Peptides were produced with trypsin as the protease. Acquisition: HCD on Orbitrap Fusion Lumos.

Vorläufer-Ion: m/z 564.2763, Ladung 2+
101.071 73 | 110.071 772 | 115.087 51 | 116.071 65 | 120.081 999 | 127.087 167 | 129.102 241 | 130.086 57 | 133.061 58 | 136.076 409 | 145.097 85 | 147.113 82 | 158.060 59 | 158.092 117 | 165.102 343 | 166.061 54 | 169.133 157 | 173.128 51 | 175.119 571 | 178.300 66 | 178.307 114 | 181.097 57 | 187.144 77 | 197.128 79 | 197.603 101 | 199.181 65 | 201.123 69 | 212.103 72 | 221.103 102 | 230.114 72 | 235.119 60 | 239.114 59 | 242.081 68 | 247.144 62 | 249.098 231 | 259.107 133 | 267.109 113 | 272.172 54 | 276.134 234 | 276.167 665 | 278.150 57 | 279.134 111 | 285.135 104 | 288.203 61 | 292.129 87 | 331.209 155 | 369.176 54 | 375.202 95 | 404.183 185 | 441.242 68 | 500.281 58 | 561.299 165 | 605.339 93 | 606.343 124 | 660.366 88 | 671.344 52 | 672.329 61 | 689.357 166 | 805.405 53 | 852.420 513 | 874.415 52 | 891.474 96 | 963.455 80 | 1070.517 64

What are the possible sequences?
FQYQAVDTR
Certainty: 0.99
Alternatives: none

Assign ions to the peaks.
101.071  Q immonium
120.081  F immonium
136.076  Y immonium
158.092  y1-NH3
175.119  y1
259.107  b2-NH3
276.134  b2
276.167  y2
292.129  int(QY)
561.299  y5
671.344  y6-H2O
672.329  y6-NH3
689.357  y6
852.420  y7
963.455  y8-NH3

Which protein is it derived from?
Cubilin (O3P69_001286, A0AAW0URK2), residues 2720 to 2728.